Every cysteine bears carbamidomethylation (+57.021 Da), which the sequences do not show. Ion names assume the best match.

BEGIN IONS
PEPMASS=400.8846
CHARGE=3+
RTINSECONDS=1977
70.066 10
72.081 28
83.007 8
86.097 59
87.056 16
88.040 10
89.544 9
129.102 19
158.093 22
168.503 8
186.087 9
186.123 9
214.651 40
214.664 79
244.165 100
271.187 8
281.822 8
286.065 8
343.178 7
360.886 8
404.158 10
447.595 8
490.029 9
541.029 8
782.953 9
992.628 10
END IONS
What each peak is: 70.066 [imm(P)], 86.097 [imm(L/I)], 87.056 [a1], 88.040 [imm(D)], 129.102 [y1-H2O], 158.093 [a2], 186.087 [b2], 244.165 [y2], 404.158 [internal CKD]
Peptide call: NAIAALCKDPK
Chance of being right: 0.60
Could also be: none close
Observed mass: 1199.632 Da

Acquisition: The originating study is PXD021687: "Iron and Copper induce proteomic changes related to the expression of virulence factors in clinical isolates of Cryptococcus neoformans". Organism: Cryptococcus neoformans VNI. The study asks how combined iron and copper exposure changes the cytoplasmic proteome of two clinical isolates of Cryptococcus neoformans var. grubii VNI with high and low pathogenicity. Each isolate was grown in minimal medium with or without 50 µM iron plus 500 µM copper, in four biological replicates, and the conditions were compared by label-free quantitative proteomics. The proteins underwent trypsin digestion. Acquired on Q Exactive HF.